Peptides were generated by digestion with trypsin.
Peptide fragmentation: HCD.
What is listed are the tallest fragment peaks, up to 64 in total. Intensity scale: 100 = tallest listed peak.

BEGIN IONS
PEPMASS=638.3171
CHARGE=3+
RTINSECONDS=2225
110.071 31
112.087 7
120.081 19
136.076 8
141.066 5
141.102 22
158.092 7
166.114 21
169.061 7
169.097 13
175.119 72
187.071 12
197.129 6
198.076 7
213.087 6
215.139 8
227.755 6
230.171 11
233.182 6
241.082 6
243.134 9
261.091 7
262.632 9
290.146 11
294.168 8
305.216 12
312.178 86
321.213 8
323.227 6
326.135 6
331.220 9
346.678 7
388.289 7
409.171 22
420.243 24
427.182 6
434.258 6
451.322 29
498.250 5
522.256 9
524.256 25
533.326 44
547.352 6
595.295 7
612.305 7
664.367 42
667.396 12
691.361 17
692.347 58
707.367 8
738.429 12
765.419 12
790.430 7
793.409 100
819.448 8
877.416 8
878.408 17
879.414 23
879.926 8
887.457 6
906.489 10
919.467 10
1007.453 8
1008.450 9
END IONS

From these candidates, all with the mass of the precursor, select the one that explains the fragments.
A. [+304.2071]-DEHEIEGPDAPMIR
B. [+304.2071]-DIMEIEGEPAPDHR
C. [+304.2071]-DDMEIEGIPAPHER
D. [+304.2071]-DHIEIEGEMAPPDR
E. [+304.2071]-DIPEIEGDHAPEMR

Option B: [+304.2071]-DIMEIEGEPAPDHR. How many b and y ions does each candidate match? 3 for A, 14 for B, 3 for C, 3 for D and 4 for E.

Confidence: firm, 99%
Fragment assignments:
b4: 793.409
y2: 312.178
y1: 175.119
y6: 692.347
b2: 533.326
b3: 664.367
imm H: 110.071
y4: 524.256
b1: 420.243
int PA-CO: 141.102
y8: 878.408
int PA: 169.097
cleaved tag: 305.216
int EG: 187.071
b5: 906.489
y9 M+1: 1008.450
y4^2+: 262.632
int EI: 243.134
int EI-CO: 215.139
y9: 1007.453
y2-H2O: 294.168
y6^2+: 346.678
y5: 595.295
y1-NH3: 158.092
int ME: 261.091
int EG-H2O: 169.061
imm R-NH3: 112.087
int PD: 213.087